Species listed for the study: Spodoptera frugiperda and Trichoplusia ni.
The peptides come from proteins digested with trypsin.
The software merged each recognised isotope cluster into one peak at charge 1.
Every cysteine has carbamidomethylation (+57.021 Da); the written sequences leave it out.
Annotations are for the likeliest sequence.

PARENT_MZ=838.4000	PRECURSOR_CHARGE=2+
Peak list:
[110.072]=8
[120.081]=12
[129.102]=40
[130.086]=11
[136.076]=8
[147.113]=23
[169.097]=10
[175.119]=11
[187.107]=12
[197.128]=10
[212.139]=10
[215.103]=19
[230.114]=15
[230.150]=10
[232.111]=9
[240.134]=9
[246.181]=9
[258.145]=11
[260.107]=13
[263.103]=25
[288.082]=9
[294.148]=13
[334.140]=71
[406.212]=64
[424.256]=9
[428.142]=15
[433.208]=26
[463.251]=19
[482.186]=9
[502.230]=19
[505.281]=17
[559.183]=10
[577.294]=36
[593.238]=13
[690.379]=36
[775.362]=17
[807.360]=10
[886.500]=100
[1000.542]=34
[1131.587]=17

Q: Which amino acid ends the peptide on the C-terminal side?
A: Lysine, K.

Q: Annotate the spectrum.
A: 147.113: y1, 463.251: y4, 577.294: y5, 690.379: y6, 886.500: y8, 1000.542: y9, 1131.587: y10, 215.103: b2, 129.102: y1-H2O, 130.086: y1-NH3, 258.145: y2-NH3, 187.107: a2, 288.082: int(DGD), 424.256: int(NPVL)

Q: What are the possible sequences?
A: VDGDGTMNPVLNSTQK
Match confidence: 99%

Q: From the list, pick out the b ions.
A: b2.

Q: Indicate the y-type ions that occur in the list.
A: y1, y4, y5, y6, y8, y9 and y10.